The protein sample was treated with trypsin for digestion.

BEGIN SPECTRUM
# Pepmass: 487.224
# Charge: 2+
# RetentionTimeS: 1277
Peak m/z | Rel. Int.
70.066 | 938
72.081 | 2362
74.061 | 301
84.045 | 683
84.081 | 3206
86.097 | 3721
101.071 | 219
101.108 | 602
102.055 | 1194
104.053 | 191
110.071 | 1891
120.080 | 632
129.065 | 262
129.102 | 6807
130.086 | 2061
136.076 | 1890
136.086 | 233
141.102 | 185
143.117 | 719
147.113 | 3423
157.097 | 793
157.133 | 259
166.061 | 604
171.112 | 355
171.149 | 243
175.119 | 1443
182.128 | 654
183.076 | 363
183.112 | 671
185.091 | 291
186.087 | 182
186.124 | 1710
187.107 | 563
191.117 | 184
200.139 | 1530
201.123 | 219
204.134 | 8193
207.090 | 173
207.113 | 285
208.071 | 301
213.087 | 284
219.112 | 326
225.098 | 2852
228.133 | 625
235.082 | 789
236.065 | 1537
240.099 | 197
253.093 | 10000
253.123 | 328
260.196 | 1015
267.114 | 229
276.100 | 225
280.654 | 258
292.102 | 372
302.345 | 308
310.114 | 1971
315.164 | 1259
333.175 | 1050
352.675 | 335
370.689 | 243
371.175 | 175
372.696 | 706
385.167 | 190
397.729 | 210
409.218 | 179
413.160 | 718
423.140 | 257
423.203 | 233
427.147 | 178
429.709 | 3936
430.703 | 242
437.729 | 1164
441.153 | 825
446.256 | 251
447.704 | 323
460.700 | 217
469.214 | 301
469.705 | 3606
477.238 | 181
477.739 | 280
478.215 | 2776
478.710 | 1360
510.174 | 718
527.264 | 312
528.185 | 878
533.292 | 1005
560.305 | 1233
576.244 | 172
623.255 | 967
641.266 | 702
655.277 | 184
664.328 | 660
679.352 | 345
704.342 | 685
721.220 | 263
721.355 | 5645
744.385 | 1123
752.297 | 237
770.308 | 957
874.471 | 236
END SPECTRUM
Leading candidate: DHGMSLEGK, 99%
Monoisotopic mass: 972.4335 Da | Backbone bonds with an ion: 8 of 8 | Observed mass: 972.433 Da
Interpreted peaks: y1 at 147.113, y2 at 204.134, y3 at 333.175, y4 at 446.256, y5 at 533.292, y6 at 664.328, y7 at 721.355, y8²⁺ at 429.709, b2 at 253.093, b3 at 310.114, b4 at 441.153, b5 at 528.185, b6 at 641.266, b7 at 770.308, y1-H2O at 129.102, y1-NH3 at 130.086, y2-H2O at 186.124, y2-NH3 at 187.107, y3-H2O at 315.164, b2-H2O at 235.082, b3-H2O at 292.102, b4-H2O at 423.140, b5-H2O at 510.174, b6-H2O at 623.255, b7-H2O at 752.297, a2 at 225.098, a4 at 413.160, parent-H2O²⁺ at 478.215, parent-NH3²⁺ at 478.710, internal-SL-H2O at 183.112, internal-SL at 201.123, internal-GMS at 276.100, imm(E-H2O) at 84.045, imm(K-NH3) at 84.081, imm(L/I) at 86.097, imm(K) at 101.108, imm(E) at 102.055, imm(M) at 104.053, imm(H) at 110.071